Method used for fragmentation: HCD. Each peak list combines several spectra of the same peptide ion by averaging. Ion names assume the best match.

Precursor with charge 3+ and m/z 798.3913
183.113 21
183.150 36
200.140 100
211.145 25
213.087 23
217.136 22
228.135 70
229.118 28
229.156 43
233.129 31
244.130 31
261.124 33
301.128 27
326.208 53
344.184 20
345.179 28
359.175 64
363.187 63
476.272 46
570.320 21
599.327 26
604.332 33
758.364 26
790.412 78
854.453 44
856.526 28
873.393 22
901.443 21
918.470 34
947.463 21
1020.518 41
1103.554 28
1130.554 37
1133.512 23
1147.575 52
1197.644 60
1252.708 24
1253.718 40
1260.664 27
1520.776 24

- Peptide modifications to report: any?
  No modification to report.

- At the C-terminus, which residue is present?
  Lysine, written K.

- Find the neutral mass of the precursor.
  2392.152 Da, the result of (m/z minus 1.00728) times 3.

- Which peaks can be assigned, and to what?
  200.140 a2, 213.087 int DP, 228.135 b2, 233.129 int PY-CO, 261.124 int PY, 301.128 int WN, 345.179 y3-H2O, 359.175 b3, 363.187 y3, 476.272 y4, 604.332 y5, 758.364 b6, 790.412 y6, 873.393 b7, 901.443 y7-NH3, 918.470 y7, 1130.554 y9-NH3, 1133.512 b9, 1147.575 y9, 1260.664 y10, 1520.776 y12

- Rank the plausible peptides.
  NLMWNVDPYLQTQWQLSEK, near certain

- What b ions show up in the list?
  b2, b3, b6, b7 and b9.